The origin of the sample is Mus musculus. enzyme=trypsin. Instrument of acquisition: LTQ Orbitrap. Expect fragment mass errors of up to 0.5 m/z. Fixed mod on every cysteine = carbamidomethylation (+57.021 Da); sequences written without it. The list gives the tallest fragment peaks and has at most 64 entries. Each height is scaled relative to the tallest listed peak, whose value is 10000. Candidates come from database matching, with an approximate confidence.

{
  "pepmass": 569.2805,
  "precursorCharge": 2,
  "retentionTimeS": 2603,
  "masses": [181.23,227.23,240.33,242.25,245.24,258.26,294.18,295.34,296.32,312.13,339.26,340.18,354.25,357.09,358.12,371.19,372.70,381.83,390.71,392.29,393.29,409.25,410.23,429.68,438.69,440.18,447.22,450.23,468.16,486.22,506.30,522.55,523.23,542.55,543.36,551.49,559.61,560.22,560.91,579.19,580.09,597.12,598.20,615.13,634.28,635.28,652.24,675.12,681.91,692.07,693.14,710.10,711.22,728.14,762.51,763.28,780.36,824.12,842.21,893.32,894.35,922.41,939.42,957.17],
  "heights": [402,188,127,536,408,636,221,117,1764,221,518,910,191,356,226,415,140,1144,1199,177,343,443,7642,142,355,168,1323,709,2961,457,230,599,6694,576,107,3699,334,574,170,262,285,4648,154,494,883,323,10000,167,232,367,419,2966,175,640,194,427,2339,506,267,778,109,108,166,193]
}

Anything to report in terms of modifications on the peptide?
Affirmative: a heavy SILAC label on R9.

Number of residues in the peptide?
9 residues long.

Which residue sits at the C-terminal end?
R, arginine.

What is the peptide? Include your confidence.
  EDLQELNDR[+6.0201], probability 99%

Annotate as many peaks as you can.
181.23 y1+
296.32 y2+
410.23 y3+
523.23 y4+
652.24 y5+
780.36 y6+
390.71 y6++
893.32 y7+
447.22 y7++
486.22 b4+
615.13 b5+
728.14 b6+
842.21 b7+
506.30 y4-NH3+
634.28 y5-H2O+
763.28 y6-NH3+
381.83 y6-H2O++
340.18 b3-H2O+
468.16 b4-H2O+
597.12 b5-H2O+
710.10 b6-H2O+
560.22 p-H2O++
894.35 y7+ M+1